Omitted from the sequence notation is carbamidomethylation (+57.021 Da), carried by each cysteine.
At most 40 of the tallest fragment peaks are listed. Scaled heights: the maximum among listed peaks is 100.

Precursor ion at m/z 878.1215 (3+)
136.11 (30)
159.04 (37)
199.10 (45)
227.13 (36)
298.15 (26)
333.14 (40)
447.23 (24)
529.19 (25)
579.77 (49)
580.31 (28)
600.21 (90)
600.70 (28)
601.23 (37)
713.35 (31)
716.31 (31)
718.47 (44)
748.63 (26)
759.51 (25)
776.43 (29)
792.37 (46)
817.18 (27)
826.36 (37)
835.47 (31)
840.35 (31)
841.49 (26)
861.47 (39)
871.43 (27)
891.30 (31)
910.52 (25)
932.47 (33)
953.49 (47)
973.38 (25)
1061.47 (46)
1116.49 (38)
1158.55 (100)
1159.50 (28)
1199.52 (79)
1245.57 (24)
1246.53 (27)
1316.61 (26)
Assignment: LLM(ox)LEHSIYTVASPEACAAILWK - very strong
PTMs: oxidation on M3
Calculated monoisotopic mass: 2631.3441 Da
Backbone bonds with an ion: 10 of 22
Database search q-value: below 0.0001
Protein: Acetyl-coenzyme A carboxylase carboxyl transferase subunit alpha (accA, Q117H3)
Protein positions: 219-241
Order not fixed by the main ion series: M3-L4, E5-I8, T10-A12, C17-L21, W22-K23
Peak annotations:
mz,ion
333.14,y2
861.47,y7
932.47,y8
1061.47,y9
1158.55,y10
579.77,y10(2+)
1245.57,y11
716.31,y19(3+)
227.13,b2
953.49,b8
1116.49,b9
1199.52,b10-H2O
199.10,a2
840.35,b7 or y15(2+)
1316.61,y12 or b11
136.11,imm Y
159.04,imm W
1159.50,y10 13C

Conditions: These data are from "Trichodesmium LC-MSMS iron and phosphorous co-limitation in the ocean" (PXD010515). Sample from Trichodesmium erythraeum IMS101. Digestion: trypsin. Spectrometer: Orbitrap Fusion. Fragment tolerance: 0.5 m/z.